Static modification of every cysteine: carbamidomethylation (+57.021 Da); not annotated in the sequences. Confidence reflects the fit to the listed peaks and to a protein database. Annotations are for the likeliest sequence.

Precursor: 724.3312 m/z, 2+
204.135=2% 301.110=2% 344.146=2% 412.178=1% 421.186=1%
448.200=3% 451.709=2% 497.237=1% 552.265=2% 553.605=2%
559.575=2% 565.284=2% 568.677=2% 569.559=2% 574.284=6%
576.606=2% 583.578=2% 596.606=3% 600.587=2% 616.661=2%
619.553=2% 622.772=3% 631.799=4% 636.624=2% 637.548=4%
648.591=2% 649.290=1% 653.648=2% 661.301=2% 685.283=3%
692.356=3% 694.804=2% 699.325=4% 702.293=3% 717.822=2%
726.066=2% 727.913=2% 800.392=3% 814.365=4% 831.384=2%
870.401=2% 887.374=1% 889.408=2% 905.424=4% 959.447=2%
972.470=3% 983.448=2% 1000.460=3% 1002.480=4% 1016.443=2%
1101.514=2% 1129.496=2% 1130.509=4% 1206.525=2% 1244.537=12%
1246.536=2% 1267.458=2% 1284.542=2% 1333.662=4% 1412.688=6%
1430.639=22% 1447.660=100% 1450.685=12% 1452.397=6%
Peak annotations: y2 204.135, b3 301.110, y4 448.200, y10-H2O²⁺ 565.284, y10²⁺ 574.284, b11²⁺ 622.772, y11²⁺ 631.799, b7 814.365, y8 905.424, a9 972.470, b9-NH3 983.448, b9 1000.460, a10 1101.514, b10 1129.496, b11 1244.537, b12-NH3 1284.542, precursor 1447.660
Interpretation: NADEIRDSVEDGK [99%]
PTMs: none | Error: -7.5 ppm | Explained intensity: 53% | Bonds covered: 7 of 12 | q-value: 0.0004 | Observed mass: 1446.648 Da

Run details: Protease: trypsin. The measurements were made on timsTOF Pro.